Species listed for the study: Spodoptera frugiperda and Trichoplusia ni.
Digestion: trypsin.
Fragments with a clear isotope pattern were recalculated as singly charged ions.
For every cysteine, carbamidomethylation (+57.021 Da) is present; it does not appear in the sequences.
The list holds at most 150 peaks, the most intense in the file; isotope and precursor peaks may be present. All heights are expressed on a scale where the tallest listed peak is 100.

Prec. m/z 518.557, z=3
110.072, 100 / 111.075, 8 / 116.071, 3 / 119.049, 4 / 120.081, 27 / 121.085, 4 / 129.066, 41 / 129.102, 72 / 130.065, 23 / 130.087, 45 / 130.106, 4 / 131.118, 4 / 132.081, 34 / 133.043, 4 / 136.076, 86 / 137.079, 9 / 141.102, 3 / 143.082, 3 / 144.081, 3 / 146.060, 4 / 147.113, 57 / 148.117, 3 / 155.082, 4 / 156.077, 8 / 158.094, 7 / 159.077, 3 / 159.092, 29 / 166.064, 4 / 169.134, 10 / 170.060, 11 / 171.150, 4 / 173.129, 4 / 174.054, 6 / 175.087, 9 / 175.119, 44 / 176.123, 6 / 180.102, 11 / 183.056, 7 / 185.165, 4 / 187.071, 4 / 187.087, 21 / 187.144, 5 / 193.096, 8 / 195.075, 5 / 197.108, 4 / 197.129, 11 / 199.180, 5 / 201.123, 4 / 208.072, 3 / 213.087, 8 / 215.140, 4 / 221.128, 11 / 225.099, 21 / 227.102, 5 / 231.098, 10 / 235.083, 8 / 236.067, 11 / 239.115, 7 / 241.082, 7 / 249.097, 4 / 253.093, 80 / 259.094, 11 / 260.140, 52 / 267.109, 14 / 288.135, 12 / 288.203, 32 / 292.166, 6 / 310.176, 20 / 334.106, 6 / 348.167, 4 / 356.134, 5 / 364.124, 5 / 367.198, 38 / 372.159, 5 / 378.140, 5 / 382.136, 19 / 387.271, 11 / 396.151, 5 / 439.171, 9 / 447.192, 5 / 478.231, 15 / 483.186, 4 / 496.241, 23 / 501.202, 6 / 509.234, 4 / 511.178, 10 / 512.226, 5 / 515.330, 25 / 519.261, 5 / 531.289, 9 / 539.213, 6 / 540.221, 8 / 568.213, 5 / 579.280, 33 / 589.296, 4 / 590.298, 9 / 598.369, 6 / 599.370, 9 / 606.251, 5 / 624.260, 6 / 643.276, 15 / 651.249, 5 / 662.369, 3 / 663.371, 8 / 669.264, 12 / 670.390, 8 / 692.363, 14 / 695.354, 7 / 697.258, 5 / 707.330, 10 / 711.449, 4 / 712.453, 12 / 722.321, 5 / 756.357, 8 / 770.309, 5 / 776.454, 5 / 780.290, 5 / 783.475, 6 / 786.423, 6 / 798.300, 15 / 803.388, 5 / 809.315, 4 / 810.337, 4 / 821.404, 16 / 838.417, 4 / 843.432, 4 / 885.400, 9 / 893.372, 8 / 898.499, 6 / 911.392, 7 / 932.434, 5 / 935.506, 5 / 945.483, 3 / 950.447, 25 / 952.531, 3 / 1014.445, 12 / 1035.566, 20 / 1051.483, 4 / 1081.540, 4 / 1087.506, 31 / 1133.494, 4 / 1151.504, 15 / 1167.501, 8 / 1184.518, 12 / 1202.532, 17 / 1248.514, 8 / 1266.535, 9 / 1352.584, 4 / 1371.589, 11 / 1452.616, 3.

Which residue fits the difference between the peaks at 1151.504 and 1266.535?
The match is aspartate (D): gap 115.031, residue mass 115.027.

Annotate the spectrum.
H immonium 110.072; Y immonium 136.076; y1-H2O 129.102; y1 147.113; a2 260.140; y1-NH3 130.087; y3 367.198; y5-CH4SO 579.280; y9-CH4SO 1087.506; W immonium 159.092; y8-CH4SO 950.447; y4 496.241; y2 310.176; internal-DHE 382.136; y10-CH4SO 1202.532; y7-CH4SO 821.404; y4-H2O 478.231; y9 1151.504; b6 798.300; y5 643.276; y6-CH4SO 692.363; y8 1014.445; b5 669.264; b2 288.135; internal-DHEE 511.178; y7 885.400; y10 1266.535; internal-WDH 439.171; Y immonium iso1 137.079; y10-H2O 1248.514; b4 540.221; y6 756.357; b7-H2O 893.372; H immonium iso1 111.075; b7 911.392; internal-M[Oxidation]EG 334.106; y2-H2O 292.166; b6-H2O 780.290; internal-DHE-H2O 364.124; internal-WDHE 568.213; b7-H2O 2+ 447.192; a4 512.226; internal-HEE 396.151; b5-H2O 651.249; a6 770.309; internal-HEE-H2O 378.140; y1-H2O iso1 130.106; internal-HEEL 509.234; y9-H2O 1133.494; y11 1452.616; y1 iso1 148.117

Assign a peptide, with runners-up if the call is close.
TWDHEELM[Oxidation]EGYK [0.99]

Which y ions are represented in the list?
y1, y2, y3, y4, y5, y6, y7, y8, y9, y10 and y11.

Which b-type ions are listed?
b2, b4, b5, b6 and b7.